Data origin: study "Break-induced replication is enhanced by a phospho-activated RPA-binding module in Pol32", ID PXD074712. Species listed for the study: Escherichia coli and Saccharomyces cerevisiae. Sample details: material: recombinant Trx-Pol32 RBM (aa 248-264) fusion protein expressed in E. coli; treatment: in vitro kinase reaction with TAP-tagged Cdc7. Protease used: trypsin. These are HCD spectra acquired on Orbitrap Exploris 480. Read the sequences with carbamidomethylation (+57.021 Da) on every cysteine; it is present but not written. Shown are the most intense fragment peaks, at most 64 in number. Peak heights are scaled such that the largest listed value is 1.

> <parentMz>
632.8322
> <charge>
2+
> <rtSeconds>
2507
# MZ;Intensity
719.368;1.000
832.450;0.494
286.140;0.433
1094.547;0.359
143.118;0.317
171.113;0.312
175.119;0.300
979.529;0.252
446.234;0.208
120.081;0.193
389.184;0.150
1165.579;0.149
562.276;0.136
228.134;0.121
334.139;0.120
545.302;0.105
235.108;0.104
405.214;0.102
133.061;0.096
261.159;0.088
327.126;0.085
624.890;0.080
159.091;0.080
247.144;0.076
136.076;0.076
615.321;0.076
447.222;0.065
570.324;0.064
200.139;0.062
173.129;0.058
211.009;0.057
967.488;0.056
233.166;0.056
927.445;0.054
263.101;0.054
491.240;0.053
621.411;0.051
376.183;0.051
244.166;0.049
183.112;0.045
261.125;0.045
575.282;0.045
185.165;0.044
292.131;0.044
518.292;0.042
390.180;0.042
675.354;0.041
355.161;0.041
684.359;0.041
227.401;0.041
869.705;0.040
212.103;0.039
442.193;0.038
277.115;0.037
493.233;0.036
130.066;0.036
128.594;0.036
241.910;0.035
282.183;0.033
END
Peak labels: 175.119 [y1 +R]; 446.234 [y4 +GVD]; 545.302 [y5 +V]; 719.368 [y7 +SS]; 832.450 [y8 +L]; 979.529 [y9 +F]; 1094.547 [y10 +D]; 1165.579 [y11 +A]; 171.113 [b2 +VA]; 286.140 [b3 +D]; 143.118 [a2]; 233.166 [int(FL-CO)]; 235.108 [int(DF-CO)]; 261.159 [int(FL)]; 263.101 [int(DF)]; 334.139 [int(ADF)]; 447.222 [int(ADFL)]; 120.081 [imm(F)]
Likeliest peptide: VADFLSSVGVDR
Assignment confidence: almost certain
Mods: none; Chemical formula: C55H89N15O19; Precursor mass error: +3.1 ppm; Share of listed intensity explained: 65%; Bond coverage: 8 of 11; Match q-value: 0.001; Taxon: Escherichia coli; Measured neutral mass: 1263.650 Da